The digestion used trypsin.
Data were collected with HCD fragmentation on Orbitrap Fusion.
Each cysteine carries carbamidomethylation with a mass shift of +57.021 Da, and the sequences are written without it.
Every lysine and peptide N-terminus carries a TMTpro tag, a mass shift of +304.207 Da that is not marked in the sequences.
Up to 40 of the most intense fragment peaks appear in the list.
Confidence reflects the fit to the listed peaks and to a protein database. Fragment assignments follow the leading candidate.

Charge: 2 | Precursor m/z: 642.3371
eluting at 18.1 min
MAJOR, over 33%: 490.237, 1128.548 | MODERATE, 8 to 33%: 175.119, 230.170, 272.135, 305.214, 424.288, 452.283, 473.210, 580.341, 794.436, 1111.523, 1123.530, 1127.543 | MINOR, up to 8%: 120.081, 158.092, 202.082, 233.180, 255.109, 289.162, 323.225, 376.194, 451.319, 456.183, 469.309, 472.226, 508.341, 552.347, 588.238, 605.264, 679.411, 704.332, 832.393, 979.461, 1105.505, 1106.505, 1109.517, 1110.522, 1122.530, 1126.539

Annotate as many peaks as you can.
y1 +R = 175.119; y2 +N = 289.162; y3 +S = 376.194; y4 +N = 490.237; y5 +D = 605.264; y6 +V = 704.332; y7 +Q = 832.393; b1 +F = 452.283; b2 +Q = 580.341; b3 +V = 679.411; b4 +D = 794.436; y1-17 = 158.092; y2-17 = 272.135; y4-18 = 472.226; y4-17 = 473.210; y5-17 = 588.238; a1 = 424.288; a2 = 552.347; int NS = 202.082; imm F = 120.081; cleaved tag = 305.214

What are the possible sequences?
- FQVDNSNR [99%]

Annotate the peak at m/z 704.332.
m/z 704.332 is y6: the last 6 residues (VDNSNR), charge 1+.

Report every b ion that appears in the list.
b1, b2, b3 and b4.

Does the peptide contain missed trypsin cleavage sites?
No.